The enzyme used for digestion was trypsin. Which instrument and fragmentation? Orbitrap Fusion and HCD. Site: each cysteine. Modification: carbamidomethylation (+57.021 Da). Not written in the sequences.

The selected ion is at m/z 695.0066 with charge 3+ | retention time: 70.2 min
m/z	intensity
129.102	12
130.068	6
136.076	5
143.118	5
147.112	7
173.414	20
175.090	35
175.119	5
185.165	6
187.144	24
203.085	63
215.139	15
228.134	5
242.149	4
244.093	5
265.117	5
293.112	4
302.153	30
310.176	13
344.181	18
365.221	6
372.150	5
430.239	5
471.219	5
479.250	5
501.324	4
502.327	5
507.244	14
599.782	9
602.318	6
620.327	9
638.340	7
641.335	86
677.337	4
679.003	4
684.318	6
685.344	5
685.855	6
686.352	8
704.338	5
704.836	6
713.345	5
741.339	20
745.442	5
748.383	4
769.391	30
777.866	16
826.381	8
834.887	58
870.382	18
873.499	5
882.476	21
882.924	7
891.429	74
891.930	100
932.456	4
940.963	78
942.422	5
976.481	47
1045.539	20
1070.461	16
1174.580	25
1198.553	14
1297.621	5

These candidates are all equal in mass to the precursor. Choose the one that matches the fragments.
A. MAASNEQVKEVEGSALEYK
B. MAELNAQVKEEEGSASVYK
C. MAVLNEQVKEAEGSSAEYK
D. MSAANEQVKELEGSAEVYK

Answer: C
The counts of b and y ions that match are 5 for A, 5 for B, 17 for C and 3 for D.

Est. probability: 99%
Peaks accounted for:
  129.102 y1-H2O
  136.076 Imm-Y
  147.112 y1
  175.090 a2
  203.085 b2
  228.134 int. LN
  244.093 int. NE
  265.117 int. EY-CO
  293.112 int. EY
  302.153 b3
  310.176 y2
  372.150 int. NEQ
  471.219 int. NEQV
  599.782 y11^2
  684.318 y6
  704.338 y13-H2O^2
  704.836 y13-NH3^2
  713.345 y13^2
  741.339 y7
  777.866 y14^2
  826.381 y15-NH3^2
  834.887 y15^2
  870.382 y8
  882.924 y16-NH3^2
  891.429 y16^2
  891.930 y16^2 iso1
  932.456 y17-NH3^2
  940.963 y17^2
  976.481 y18^2
  1070.461 y10
  1198.553 y11
  1297.621 y12